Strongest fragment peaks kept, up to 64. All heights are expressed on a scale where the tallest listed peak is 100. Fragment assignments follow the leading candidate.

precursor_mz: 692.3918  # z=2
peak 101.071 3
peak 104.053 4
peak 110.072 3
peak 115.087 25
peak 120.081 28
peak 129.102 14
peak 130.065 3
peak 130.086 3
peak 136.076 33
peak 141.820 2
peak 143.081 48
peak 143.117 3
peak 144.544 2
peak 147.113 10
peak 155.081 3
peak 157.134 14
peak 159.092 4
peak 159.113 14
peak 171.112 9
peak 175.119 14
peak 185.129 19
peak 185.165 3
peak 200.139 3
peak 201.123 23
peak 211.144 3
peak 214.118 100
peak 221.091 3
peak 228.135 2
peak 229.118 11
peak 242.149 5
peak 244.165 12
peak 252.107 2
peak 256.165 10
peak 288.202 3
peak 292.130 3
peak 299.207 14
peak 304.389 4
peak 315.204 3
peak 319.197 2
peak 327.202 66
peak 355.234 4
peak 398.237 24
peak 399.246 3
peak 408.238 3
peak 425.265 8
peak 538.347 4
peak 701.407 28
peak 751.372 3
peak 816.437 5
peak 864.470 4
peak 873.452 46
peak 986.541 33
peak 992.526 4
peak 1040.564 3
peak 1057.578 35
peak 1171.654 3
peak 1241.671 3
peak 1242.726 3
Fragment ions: 175.119 [y1+ +R], 288.202 [y2+ +I], 425.265 [y3+ +H], 538.347 [y4+ +L], 701.407 [y5+ +Y], 816.437 [y6+ +D], 873.452 [y7+ +G], 986.541 [y8+ +L], 1057.578 [y9+ +A], 143.081 [b1+ +(carb)-V], 214.118 [b2+ +A], 327.202 [b3+ +L], 398.237 [b4+ +A], 408.238 [y3-NH3+], 115.087 [a1+], 299.207 [a3+], 143.117 [int(LG-CO)], 157.134 [int(AL-CO)], 171.112 [int(LG)], 185.129 [int(AL)], 242.149 [int(ALG)], 256.165 [int(ALA)], 355.234 [int(LALG)], 110.072 [imm(H)], 136.076 [imm(Y)]
Top candidate: (carb)-VALALGDYLHIR (highly likely)
Chemical formula: C63H102N18O17
Calculated monoisotopic mass: 1382.7670 Da
Error: +1.5 ppm
Intensity explained: 74%
Bond coverage: 11 of 11
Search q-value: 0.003
Neutral mass: 1382.769 Da

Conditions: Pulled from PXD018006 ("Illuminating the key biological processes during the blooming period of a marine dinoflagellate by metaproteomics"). The sample derives from Prorocentrum donghaiense. Sample conditions: material: cells (field phytoplankton); setting: coastal sea, dinoflagellate bloom area; extract: tryptic peptides, high-pH reversed-phase fraction. Digestion was done with trypsin. The fragmentation method was HCD, and the measurements were made on Q Exactive HF.